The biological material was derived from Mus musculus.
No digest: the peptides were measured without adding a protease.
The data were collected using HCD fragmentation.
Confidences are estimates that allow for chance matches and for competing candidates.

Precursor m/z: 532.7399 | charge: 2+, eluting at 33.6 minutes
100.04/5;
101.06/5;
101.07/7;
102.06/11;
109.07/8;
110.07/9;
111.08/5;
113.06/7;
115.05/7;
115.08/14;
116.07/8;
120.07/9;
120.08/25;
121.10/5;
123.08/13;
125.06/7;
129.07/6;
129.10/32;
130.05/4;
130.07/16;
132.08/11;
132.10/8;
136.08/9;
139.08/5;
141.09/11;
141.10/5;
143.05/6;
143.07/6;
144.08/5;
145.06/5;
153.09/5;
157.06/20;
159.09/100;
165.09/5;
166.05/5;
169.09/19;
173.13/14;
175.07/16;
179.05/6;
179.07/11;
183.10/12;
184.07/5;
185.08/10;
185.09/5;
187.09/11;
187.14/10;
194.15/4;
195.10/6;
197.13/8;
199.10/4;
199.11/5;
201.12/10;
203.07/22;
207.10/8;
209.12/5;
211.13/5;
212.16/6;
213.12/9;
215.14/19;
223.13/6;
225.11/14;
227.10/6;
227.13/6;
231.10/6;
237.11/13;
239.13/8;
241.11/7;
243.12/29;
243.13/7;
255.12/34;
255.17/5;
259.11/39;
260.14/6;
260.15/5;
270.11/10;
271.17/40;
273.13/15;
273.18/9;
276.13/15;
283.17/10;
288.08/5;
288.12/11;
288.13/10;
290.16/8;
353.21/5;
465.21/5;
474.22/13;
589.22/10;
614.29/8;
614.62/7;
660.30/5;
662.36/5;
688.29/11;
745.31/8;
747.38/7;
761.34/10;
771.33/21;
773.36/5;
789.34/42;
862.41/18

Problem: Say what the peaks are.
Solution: 276.13 -> y2; 747.38 -> y6; 862.41 -> y7; 203.07 -> b2; 589.22 -> b5; 688.29 -> b6; 789.34 -> b7; 771.33 -> b7-18; 175.07 -> a2; 660.30 -> a6; 761.34 -> a7; 159.09 -> imm(W)

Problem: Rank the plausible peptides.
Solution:
#1 SDDDRVTWA (confident)